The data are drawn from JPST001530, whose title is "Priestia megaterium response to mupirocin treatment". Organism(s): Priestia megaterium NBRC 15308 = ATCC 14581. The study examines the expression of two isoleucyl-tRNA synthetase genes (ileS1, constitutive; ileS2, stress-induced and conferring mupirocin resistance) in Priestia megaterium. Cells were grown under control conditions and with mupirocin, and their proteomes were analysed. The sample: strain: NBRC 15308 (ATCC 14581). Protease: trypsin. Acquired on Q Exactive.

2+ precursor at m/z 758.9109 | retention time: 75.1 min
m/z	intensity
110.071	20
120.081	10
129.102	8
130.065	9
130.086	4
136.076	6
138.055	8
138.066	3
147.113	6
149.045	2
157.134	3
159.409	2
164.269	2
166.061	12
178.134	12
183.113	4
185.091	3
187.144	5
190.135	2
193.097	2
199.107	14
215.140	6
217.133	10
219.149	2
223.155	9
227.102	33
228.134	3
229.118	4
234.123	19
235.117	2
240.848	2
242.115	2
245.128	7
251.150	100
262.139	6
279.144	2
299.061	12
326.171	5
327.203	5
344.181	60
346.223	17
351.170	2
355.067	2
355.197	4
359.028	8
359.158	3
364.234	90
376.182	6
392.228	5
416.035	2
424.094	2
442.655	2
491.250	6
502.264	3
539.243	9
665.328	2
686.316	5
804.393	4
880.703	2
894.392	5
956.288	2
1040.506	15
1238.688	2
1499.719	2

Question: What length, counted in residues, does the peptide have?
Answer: Its length is 13 residues.

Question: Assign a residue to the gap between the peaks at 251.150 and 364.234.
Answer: The residue mass of leucine or isoleucine (L/I) is 113.084, which matches the gap of 113.084.

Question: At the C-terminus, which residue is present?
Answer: Lysine (K).

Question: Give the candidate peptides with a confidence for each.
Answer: LHLIPSGIFYNDK [99%]

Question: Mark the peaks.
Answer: {"147.11": "y1", "262.14": "y2", "376.18": "y3", "539.24": "y4", "686.32": "y5", "1040.51": "y9", "251.15": "b2", "364.23": "b3", "129.10": "y1-18", "130.09": "y1-17", "359.16": "y3-17", "346.22": "b3-18", "223.16": "a2", "185.09": "internal PS", "242.12": "internal PSG", "355.20": "internal IPSG", "502.26": "internal PSGIF", "665.33": "internal PSGIFY", "110.07": "imm H", "120.08": "imm F", "136.08": "imm Y"}